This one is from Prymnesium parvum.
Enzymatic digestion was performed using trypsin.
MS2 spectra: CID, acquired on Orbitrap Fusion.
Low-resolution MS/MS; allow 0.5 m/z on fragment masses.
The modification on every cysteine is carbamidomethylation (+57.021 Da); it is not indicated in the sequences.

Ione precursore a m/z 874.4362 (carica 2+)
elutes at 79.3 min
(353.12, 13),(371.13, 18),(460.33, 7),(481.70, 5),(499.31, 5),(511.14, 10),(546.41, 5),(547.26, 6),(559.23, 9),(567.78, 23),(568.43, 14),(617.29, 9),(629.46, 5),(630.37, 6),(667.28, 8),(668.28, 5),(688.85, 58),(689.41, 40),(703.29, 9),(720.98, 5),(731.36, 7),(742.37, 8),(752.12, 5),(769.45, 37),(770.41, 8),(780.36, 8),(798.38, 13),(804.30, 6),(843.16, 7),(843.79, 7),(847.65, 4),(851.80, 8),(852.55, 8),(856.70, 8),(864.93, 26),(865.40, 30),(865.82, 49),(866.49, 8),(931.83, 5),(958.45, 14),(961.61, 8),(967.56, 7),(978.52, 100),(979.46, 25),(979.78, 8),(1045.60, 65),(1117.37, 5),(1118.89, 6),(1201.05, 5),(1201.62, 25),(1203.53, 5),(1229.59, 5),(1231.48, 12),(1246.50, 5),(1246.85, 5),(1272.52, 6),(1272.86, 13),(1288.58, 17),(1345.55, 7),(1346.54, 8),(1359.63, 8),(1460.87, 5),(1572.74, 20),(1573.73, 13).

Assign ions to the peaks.
y4 (460.33) | y5 +V (559.23) | y6 +A (630.37) | y9 +AEQ (958.45) | y10 +S (1045.60) | y12 +GV (1201.62) | y13 +A (1272.52) | y15 +ST (1460.87) | b6 (547.26) | b8 +GV (703.29) | b14 (1288.58) | b15 +A (1359.63) | y3-H2O (371.13) | y16-NH3 (1572.74) | precursor-H2O 2+ (865.82) | y16-NH3 isotope (1573.73)

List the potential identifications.
* TGESTAGVSAEQAVAELK (confidence 0.99)

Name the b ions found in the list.
b6, b8, b14 and b15.